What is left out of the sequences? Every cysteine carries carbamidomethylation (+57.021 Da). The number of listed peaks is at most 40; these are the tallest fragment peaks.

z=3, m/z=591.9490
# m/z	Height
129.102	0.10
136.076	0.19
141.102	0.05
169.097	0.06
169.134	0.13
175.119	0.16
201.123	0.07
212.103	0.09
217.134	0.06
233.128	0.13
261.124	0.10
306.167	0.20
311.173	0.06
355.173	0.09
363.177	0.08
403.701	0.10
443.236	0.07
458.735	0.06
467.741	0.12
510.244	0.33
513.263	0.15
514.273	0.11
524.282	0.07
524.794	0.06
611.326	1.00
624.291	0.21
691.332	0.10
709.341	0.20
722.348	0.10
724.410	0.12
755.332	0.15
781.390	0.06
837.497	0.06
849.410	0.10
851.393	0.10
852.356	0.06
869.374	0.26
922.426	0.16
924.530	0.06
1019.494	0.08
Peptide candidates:
- VYHHTAPVNMNFGMR, near certain, 99%
Modified residues: none
Precursor mass error: +0.7 ppm
Neutral mass: 1772.825 Da
Order not shown by the fragments: V1-A6, G13-M14
Matched peaks: 510.244 is y4; 869.374 is y7; 624.291 is y5; 709.341 is b6; 136.076 is Y immonium; 175.119 is y1; 755.332 is y6; 691.332 is b6-H2O; 403.701 is b7++; 355.173 is b6++; 363.177 is y3; 1019.494 is b9; 852.356 is y7-NH3; 311.173 is PVN internal

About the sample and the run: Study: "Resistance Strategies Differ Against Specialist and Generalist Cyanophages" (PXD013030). Experimental condition: organism: Synechococcus; treatment: cyanophage infection. Enzymatic digestion was performed using trypsin. Acquisition details: instrument Q Exactive, fragmentation HCD.